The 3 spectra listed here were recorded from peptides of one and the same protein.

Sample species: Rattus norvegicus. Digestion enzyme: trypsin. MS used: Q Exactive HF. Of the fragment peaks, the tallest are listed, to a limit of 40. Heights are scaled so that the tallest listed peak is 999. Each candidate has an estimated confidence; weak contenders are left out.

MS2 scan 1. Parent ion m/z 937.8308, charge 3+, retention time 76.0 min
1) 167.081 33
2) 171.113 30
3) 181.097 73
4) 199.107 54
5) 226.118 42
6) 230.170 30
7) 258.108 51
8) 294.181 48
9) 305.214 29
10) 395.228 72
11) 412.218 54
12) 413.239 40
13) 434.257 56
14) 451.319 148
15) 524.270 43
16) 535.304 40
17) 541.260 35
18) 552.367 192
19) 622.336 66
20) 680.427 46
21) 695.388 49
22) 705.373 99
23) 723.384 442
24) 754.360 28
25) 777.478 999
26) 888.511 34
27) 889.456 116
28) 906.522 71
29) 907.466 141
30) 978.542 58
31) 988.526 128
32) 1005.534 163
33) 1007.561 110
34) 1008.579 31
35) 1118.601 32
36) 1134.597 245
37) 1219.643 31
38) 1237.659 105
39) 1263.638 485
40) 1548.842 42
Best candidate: [+304.2071]-ETSTPSVQEPTLTETEPQTK[+304.2071] [0.99]
Assignments:
451.319  y1 +K[+304.2071]
552.367  y2 +T
680.427  y3 +Q
777.478  y4 +P
906.522  y5 +E
1007.561  y6 +T
1237.659  y8 +TE
1548.842  y11 +PTL
434.257  b1 +[+304.2071]-E
535.304  b2 +T
622.336  b3 +S
723.384  b4 +T
907.466  b6 +PS
1134.597  b8 +VQ
1263.638  b9 +E
888.511  y5-H2O
1118.601  y7-H2O
1219.643  y8-H2O
705.373  b4-H2O
889.456  b6-H2O
988.526  b7-H2O
695.388  a4
171.113  int(TP-CO)
181.097  int(TP-H2O)
199.107  int(TP)
226.118  int(PQ)
258.108  int(QE)
412.218  int(PSVQ)
413.239  int(PTLT)
541.260  int(PSVQE)
305.214  intact tag

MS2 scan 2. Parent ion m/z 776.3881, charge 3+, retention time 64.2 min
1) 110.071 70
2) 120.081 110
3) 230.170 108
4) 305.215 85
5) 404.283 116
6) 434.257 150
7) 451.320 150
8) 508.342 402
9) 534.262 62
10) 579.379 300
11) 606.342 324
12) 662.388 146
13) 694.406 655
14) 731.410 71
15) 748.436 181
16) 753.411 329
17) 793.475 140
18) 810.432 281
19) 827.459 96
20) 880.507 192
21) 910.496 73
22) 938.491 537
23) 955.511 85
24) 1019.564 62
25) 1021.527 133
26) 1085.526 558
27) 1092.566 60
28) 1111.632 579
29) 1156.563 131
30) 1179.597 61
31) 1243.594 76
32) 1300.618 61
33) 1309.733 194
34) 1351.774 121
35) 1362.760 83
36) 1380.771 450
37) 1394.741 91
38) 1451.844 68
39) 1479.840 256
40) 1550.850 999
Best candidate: [+304.2071]-VSDFGQM[+15.9949]ASGM[+15.9949]SVDAGK[+304.2071] [0.99]
Assignments:
451.320  y1 +K[+304.2071]
508.342  y2 +G
579.379  y3 +A
694.406  y4 +D
793.475  y5 +V
880.507  y6 +S
404.283  b1 +[+304.2071]-V
606.342  b3 +SD
753.411  b4 +F
810.432  b5 +G
938.491  b6 +Q
1085.526  b7 +M[+15.9949]
1156.563  b8 +A
1243.594  b9 +S
1300.618  b10 +G
1021.527  b7-CH4SO
1092.566  b8-CH4SO
1179.597  b9-CH4SO
910.496  a6
120.081  imm. F
305.215  intact tag

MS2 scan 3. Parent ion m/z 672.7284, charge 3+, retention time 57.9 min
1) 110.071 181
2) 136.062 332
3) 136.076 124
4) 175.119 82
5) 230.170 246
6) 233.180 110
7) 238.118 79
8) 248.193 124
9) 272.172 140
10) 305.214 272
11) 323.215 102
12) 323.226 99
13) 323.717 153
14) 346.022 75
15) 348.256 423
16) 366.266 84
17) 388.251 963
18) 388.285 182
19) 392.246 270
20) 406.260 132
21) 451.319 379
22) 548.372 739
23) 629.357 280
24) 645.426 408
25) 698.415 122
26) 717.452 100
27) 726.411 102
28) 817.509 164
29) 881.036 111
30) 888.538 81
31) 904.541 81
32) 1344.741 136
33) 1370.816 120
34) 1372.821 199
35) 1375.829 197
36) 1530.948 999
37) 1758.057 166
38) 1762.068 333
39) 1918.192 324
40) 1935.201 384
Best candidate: [+304.2071]-T[+79.9663]PPK[+304.2071]SPATPK[+304.2071] [0.95]
Assignments:
451.319  y1 +K[+304.2071]
548.372  y2 +P
817.509  y5 +PAT
904.541  y6 +S
717.452  y8 2+ +PK[+304.2071]
1530.948  y9 +P
1370.816  b8-H3PO4
305.214  intact tag

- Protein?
  Microtubule-associated protein 2 (Map2, P15146).